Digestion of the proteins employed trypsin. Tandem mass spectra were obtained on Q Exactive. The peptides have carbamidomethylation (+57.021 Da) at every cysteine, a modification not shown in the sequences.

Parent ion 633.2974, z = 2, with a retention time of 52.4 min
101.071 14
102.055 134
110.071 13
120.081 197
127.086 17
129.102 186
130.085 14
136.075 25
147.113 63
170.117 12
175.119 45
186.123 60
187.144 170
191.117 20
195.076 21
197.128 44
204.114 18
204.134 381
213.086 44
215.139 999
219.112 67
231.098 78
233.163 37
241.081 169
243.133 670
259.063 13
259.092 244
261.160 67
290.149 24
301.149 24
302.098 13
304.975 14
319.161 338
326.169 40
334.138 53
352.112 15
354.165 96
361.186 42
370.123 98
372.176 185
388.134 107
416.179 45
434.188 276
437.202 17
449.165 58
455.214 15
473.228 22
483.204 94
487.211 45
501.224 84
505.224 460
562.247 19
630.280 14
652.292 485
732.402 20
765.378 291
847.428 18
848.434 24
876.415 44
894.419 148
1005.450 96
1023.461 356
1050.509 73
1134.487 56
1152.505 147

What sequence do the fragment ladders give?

Precursor (2+) at m/z 633.2974: neutral mass 1264.580 Da.

y series from the C-terminal end, starting value H2O + H+ (19.018):
y1 147.113: +128.095 = K
y2 204.134: +57.021 = G
y3 319.161: +115.027 = D
y4 434.188: +115.027 = D
y5 505.224: +71.036 = A
y6 652.292: +147.068 = F
y7 765.378: +113.086 = L/I
y8 894.419: +129.041 = E
y9 1023.461: +129.042 = E
y10 1152.505: +129.044 = E
From the final y ion to the full peptide (MH+): 113.08 = L/I

b series, reading in from the N-terminus, initial value a proton (1.007):
b2 243.133: +242.126 = maybe E + L/I, or K + N; order not shown
b3 372.176: +129.043 = E
b4 501.224: +129.048 = E

So the match is IEEELFADDGK, and its mass works out to 1264.582 Da. These steps cannot tell L from I.

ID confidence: 99%
Fragment ions: 215.139 a2; 243.133 b2; 652.292 y6; 505.224 y5; 204.134 y2; 1023.461 y9; 319.161 y3; 765.378 y7; 434.188 y4; 259.092 int. EE; 120.081 imm(F); 129.102 y1-H2O; 372.176 b3; 241.081 int. EE-H2O; 894.419 y8; 1152.505 y10; 102.055 imm(E); 388.134 int. EEE; 370.123 int. EEE-H2O; 354.165 b3-H2O; 1005.450 y9-H2O; 483.204 b4-H2O; 501.224 b4; 231.098 int. EE-CO; 219.112 int. FA; 261.160 int. LF; 147.113 y1; 186.123 y2-H2O; 449.165 int. FADD; 1134.487 y10-H2O; 334.138 int. FAD; 487.211 y5-H2O; 416.179 y4-H2O; 876.415 y8-H2O; 233.163 int. LF-CO; 301.149 y3-H2O; 191.117 int. FA-CO; 130.085 y1-NH3; 302.098 int. ADD